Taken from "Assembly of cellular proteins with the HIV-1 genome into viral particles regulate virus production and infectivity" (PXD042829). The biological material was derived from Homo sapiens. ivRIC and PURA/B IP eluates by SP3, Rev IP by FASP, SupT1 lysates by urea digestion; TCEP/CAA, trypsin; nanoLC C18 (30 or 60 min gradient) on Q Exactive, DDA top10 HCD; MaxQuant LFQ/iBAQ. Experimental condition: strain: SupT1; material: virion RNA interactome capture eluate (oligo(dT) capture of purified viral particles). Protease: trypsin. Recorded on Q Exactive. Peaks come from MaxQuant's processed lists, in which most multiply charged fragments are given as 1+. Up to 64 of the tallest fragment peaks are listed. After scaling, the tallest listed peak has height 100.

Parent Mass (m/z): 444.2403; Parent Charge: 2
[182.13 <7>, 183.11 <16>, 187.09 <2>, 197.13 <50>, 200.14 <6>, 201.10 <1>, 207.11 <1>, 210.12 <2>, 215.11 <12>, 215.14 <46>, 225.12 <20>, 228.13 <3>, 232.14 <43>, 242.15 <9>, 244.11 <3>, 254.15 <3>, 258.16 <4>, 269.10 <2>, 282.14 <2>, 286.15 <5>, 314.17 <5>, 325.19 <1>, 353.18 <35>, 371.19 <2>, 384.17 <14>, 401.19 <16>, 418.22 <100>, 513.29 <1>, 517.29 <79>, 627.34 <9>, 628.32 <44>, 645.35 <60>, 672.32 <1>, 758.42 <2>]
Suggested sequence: ELQGWVR (low, 45%) or EIQGWVR (low, 45%)
The sequence fits with Ile and with Leu.
Precursor neutral mass: 886.466 Da
Fragment annotation, taking the likeliest candidate:
a2	215.14
b2-H2O	225.12
int LQ	242.15
int GW	244.11
int WV-CO	258.16
int WV	286.15
b3-H2O	353.18
b3	371.19
y4	517.29
y5-NH3	628.32
y5	645.35
y6	758.42